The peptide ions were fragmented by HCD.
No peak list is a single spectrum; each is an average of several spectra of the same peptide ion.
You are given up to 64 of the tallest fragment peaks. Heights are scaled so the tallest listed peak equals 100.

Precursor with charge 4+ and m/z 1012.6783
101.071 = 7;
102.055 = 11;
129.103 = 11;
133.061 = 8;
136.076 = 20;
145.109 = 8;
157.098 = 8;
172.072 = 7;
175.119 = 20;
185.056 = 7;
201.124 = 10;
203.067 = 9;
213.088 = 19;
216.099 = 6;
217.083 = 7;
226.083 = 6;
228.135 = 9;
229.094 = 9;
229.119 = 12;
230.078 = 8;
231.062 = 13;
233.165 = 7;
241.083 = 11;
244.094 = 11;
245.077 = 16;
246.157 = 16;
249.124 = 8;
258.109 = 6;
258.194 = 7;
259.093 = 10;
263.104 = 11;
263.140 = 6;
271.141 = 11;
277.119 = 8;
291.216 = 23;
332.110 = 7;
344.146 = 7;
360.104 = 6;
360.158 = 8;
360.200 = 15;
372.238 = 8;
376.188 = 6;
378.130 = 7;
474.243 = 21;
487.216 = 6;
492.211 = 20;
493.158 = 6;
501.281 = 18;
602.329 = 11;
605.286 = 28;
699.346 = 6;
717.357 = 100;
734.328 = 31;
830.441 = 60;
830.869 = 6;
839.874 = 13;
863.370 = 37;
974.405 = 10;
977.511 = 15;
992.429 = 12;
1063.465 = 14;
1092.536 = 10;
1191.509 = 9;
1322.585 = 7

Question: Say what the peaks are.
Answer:
175.119 → y1
246.157 → y2
360.200 → y3
474.243 → y4
605.286 → y5
734.328 → y6
863.370 → y7
1191.509 → y10
258.194 → b1
372.238 → b2
501.281 → b3
602.329 → b4
717.357 → b5
830.441 → b6
977.511 → b7
1092.536 → b8
1322.585 → b10
974.405 → y8-NH3
487.216 → y8-H2O(2+)
699.346 → b5-H2O
129.103 → int GV-CO
157.098 → int GV
172.072 → int NG
185.056 → int SD-H2O
201.124 → int DI-CO
203.067 → int SD
216.099 → int NE-CO
217.083 → int TD
226.083 → int NE-H2O
229.094 → int NN
229.119 → int DI
231.062 → int DD
241.083 → int EE-H2O
244.094 → int NE
245.077 → int DE
249.124 → int EF-CO
258.109 → int QE
259.093 → int EE
263.104 → int FD
271.141 → int NGV
277.119 → int EF
332.110 → int DES
344.146 → int LDD
360.104 → int DDE
376.188 → int DIF
378.130 → int FDD
493.158 → int FDDD
101.071 → Imm-Q
102.055 → Imm-E
145.109 → cleaved tag

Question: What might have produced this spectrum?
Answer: [iTRAQ4plex]-INETDIFDDDGQNGVEFLDDESDEEAQEEMNNAR
Match probability: 99%

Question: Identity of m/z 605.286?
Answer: The peak at m/z 605.286 is assigned to y5, which represents the last 5 residues (MNNAR), charge 1+.

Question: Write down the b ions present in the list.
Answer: b1, b2, b3, b4, b5, b6, b7, b8 and b10.